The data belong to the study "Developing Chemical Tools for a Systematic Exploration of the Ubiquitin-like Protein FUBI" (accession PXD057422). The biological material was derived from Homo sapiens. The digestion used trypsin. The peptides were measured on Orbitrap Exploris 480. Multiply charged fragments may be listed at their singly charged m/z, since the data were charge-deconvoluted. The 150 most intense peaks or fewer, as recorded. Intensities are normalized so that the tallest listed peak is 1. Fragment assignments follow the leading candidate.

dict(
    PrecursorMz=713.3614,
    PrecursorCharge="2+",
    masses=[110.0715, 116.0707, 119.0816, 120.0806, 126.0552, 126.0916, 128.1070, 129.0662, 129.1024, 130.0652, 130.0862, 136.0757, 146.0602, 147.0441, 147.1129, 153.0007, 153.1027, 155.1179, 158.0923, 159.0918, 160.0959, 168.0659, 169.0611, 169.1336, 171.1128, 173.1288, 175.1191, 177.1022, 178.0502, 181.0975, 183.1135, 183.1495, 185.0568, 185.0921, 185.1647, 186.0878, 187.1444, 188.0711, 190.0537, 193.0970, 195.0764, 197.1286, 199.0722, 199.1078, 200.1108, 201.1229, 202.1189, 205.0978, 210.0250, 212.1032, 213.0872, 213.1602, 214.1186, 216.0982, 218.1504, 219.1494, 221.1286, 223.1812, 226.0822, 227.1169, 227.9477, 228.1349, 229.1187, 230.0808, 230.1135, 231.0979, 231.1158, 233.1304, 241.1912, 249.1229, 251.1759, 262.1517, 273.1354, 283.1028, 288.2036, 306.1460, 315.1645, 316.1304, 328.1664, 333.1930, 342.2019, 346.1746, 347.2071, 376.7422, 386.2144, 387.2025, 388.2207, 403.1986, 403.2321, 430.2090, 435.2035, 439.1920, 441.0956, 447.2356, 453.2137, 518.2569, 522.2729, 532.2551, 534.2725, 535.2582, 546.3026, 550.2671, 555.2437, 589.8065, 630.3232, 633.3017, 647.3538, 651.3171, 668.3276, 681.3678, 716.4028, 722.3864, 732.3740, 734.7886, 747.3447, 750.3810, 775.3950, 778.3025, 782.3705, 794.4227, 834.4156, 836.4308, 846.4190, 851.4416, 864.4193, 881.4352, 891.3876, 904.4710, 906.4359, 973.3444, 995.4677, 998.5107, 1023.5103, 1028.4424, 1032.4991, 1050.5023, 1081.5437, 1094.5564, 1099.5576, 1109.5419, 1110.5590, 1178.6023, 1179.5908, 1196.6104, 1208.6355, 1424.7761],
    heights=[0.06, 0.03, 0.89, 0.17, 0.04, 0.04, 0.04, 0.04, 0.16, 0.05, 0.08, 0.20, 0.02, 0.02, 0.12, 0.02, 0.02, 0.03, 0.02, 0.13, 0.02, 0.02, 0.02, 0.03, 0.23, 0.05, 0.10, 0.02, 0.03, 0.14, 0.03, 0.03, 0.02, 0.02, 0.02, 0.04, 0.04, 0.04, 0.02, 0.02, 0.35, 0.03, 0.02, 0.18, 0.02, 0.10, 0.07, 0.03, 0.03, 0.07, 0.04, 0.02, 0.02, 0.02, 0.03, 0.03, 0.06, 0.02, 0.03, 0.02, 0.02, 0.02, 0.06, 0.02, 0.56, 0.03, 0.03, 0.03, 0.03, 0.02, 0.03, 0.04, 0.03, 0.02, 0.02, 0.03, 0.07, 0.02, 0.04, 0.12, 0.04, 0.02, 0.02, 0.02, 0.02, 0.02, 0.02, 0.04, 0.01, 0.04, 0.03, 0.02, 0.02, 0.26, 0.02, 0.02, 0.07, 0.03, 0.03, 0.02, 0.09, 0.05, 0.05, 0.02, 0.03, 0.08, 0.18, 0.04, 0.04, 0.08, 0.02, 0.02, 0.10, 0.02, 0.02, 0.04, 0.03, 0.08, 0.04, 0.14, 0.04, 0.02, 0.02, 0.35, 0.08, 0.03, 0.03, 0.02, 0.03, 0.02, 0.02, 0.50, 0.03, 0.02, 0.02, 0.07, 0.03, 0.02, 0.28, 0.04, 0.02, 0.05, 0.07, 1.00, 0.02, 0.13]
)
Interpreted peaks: y(1) +K 147.1129; y(2) +W 333.1930; y(3) +N 447.2356; y(4) +V 546.3026; y(5) +T 647.3538; y(6) +F 794.4227; y(7) +G 851.4416; y(8) +F 998.5107; y(9) +T 1099.5576; y(10) +P 1196.6104; b(2) +TQ 230.1135; y(1)-H2O 129.1024; y(1)-NH3 130.0862; y(3)-NH3 430.2090; y(5)-NH3 630.3232; y(7)-NH3 834.4156; y(9)-H2O 1081.5437; y(10)-H2O 1178.6023; y(10)-NH3 1179.5908; y(10)-H2O++ 589.8065; b(2)-H2O 212.1032; b(2)-NH3 213.0872; a(2) 202.1189; int(PT-CO) 171.1128; int(TV-CO) 173.1288; int(FG-CO) 177.1022; int(PT-H2O) 181.0975; int(TV-H2O) 183.1135; int(PT) 199.1078; int(TV) 201.1229; int(FG) 205.0978; int(VN) 214.1186; int(TF-CO) 221.1286; int(TF) 249.1229; int(TFG) 306.1460; int(TVN) 315.1645; int(PTF-H2O) 328.1664; int(PTF) 346.1746; int(PTFG) 403.1986; int(TFGF) 453.2137; int(PTFGF) 550.2671; int(PTFGFT) 651.3171; immonium F 120.0806; immonium W 159.0918; immonium W isotope 160.0959; int(PT) isotope 200.1108; b(2) isotope 231.1158
Call: TQPTFGFTVNWK - 99%
Elemental formula: C68H96N16O18; Error: -0.4 ppm; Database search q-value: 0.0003; Protein match: Avidin (AVD, P02701); Position in protein: 84-95; Species: Gallus gallus; Observed mass: 1424.708 Da